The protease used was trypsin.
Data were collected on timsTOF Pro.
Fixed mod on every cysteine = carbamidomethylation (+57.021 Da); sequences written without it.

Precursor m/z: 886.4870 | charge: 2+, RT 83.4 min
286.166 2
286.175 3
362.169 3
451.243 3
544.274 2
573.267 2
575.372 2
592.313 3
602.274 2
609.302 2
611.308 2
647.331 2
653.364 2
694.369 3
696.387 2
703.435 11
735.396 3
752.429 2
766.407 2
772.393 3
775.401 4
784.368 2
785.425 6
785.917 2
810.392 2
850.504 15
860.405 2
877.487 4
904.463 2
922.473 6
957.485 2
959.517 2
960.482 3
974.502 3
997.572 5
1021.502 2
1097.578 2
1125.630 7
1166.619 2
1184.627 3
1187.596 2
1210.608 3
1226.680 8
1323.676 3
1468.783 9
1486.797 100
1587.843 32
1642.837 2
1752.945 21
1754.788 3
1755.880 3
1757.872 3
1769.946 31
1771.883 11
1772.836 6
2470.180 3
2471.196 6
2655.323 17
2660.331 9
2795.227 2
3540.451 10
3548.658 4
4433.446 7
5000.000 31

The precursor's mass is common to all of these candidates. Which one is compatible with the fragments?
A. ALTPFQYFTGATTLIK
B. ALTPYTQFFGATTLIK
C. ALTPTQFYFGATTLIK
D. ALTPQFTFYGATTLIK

Best fit: B
Matches among the b and y ions: 5 for A, 11 for B, 7 for C and 5 for D.

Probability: 0.99
Peak annotations: {"575.372": "y5", "703.435": "y7", "850.504": "y8", "997.572": "y9", "1125.630": "y10", "1226.680": "y11", "1486.797": "y13", "1587.843": "y14", "286.175": "b3", "775.401": "b7", "922.473": "b8", "1468.783": "y13-H2O", "785.425": "y14-H2O++", "785.917": "y14-NH3++", "904.463": "b8-H2O", "877.487": "prec-H2O++", "362.169": "TPY internal", "784.368": "PYTQFF internal"}